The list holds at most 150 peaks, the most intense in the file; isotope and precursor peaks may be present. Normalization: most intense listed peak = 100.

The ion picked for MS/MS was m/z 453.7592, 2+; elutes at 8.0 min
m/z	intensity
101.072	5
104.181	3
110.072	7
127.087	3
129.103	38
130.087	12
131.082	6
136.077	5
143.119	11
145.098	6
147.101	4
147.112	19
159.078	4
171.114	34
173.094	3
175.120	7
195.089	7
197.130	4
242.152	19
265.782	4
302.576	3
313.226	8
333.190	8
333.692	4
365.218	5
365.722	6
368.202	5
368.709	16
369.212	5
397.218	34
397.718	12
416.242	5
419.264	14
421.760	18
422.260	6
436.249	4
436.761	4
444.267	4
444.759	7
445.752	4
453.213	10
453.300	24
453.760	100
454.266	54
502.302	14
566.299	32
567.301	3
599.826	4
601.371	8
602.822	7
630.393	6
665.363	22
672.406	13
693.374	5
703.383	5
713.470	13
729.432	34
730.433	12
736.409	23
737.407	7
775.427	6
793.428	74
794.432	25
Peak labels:
y(1)-H2O: 129.103
y(1)-NH3: 130.087
a(2): 143.119
y(1): 147.112
b(2): 171.114
b(3): 242.152
y(6)²⁺: 333.190
y(6)²⁺ M+1: 333.692
y(8)-CH4SO²⁺: 365.218
y(7)²⁺: 368.709
y(7)²⁺ M+1: 369.212
y(8)²⁺: 397.218
y(8)²⁺ M+1: 397.718
y(4): 419.264
parent-CH4SO²⁺: 421.760
parent-CH4SO²⁺ M+1: 422.260
parent-H2O²⁺: 444.759
parent²⁺: 453.760
parent²⁺ M+1: 454.266
y(5)-CH4SO: 502.302
y(5): 566.299
y(5) M+1: 567.301
y(6)-CH4SO: 601.371
y(6): 665.363
y(7)-CH4SO: 672.406
y(8)-CH4SO: 729.432
y(8)-CH4SO M+1: 730.433
y(7): 736.409
y(7) M+1: 737.407
y(8)-H2O: 775.427
y(8): 793.428
y(8) M+1: 794.432
Candidates:
- LGAVM(+15.99)GSKK, very high, 99%
Modifications: oxidation on M5
Elemental formula: C38H71N11O12S
Monoisotopic mass: 905.5004 Da
Matched intensity: 79%
Protein: Aldehyde:ferredoxin oxidoreductase (SAMN02745219_01163, A0A1M6EA57)

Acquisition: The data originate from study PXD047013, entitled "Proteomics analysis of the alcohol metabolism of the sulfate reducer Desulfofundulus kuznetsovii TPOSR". The sample material stems from Desulfofundulus sp. TPOSR. Conditions of this sample: strain: TPOSR (DSM 110707); genome: GCF_011393055.1; material: cells; treatment: lactate (20 mM) as electron donor; time: mid-exponential phase. The digestion used trypsin. Measured on Orbitrap Exploris 480 (HCD).